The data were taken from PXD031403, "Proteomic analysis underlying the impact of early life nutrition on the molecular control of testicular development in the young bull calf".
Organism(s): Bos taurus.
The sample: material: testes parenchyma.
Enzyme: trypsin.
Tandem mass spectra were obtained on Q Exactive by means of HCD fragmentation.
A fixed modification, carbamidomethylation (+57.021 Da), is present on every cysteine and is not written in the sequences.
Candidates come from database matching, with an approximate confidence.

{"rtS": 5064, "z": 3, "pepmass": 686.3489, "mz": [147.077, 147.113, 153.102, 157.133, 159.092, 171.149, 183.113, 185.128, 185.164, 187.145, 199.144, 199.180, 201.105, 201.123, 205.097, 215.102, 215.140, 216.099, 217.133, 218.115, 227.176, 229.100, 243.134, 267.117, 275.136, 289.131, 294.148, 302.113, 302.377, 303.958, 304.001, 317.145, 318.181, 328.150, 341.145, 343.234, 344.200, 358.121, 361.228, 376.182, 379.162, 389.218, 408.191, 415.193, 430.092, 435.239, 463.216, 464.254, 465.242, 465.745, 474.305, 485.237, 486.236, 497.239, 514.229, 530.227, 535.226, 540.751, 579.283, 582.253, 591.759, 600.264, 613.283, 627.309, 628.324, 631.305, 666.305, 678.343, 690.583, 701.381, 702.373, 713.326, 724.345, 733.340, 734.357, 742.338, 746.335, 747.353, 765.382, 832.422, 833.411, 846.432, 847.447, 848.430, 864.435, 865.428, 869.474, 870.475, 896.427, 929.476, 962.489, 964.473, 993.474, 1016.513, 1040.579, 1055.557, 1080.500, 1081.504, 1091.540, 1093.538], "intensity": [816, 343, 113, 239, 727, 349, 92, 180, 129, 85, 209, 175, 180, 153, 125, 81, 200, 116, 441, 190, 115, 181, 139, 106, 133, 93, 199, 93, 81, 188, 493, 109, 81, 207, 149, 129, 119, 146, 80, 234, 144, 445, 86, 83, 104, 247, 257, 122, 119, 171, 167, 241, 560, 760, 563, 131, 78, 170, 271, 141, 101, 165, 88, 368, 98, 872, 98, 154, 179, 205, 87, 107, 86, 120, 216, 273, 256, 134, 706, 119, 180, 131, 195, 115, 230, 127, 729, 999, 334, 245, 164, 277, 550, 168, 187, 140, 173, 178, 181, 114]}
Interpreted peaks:
  147.113 y1
  294.148 y2
  464.254 y4
  579.283 y5
  678.343 y6
  765.382 y7
  896.427 y8
  993.474 y9
  497.239 y9^2
  1080.500 y10
  540.751 y10^2
  199.144 b2
  864.435 b8
  701.381 y7-CH4SO
  832.422 y8-CH4SO
  929.476 y9-CH4SO
  465.242 y9-CH4SO^2
  1016.513 y10-CH4SO
  733.340 b7-H2O
  846.432 b8-H2O
  171.149 a2
  379.162 internal SQY
  530.227 internal PMSVD
  1081.504 y10 13C
Best match: VVSQYSSLLSPMSVDAVM[Oxidation]K
Confidence in the match: near certain, 99%
PTMs: oxidation on M18
Molecular formula: C89H149N21O30S2
Error: +1.4 ppm
Explained intensity: 27%
Precursor neutral mass: 2056.025 Da